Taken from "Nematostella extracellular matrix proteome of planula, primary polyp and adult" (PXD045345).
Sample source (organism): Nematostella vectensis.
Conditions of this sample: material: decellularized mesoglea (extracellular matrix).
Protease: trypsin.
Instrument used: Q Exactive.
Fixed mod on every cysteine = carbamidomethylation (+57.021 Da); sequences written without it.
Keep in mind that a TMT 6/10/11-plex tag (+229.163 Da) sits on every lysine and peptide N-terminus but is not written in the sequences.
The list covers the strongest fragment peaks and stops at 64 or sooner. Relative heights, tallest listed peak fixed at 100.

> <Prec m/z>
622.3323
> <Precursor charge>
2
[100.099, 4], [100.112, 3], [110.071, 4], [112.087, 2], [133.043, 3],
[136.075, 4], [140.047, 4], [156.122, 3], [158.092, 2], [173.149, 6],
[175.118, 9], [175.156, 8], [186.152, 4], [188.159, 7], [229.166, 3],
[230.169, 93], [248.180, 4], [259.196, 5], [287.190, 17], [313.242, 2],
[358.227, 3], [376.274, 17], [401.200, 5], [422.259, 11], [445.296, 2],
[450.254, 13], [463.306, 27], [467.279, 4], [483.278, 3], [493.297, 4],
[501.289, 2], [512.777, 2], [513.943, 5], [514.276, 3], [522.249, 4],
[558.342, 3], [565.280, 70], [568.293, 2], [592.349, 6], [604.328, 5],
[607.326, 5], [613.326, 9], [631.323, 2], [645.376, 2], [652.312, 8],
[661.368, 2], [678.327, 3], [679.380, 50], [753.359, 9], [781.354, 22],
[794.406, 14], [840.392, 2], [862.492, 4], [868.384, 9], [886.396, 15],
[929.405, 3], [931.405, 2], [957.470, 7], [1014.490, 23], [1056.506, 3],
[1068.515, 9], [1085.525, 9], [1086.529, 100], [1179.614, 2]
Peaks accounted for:
y1 +K	376.274
y2 +S	463.306
y3 +E	592.349
y4 +S	679.380
y5 +D	794.406
y6 +Y	957.470
b1 +G	287.190
b2 +Y	450.254
b3 +D	565.280
b4 +S	652.312
b5 +E	781.354
b6 +S	868.384
y2-H2O	445.296
y4-H2O	661.368
a1	259.196
a2	422.259
a5	753.359
a6	840.392
prec-H2O^2+	613.326
Imm-Y	136.075
intact tag	230.169
Peptide call: GYDSESK (near certain, 99%)
Modifications: only the fixed ones
Elemental formula: C48[13C]8H88N10[15N]2O19
Mass error: +0.2 ppm
Intensity explained: 57%
Cleavage: one end was not made by the enzyme
Stretches of unproven order: none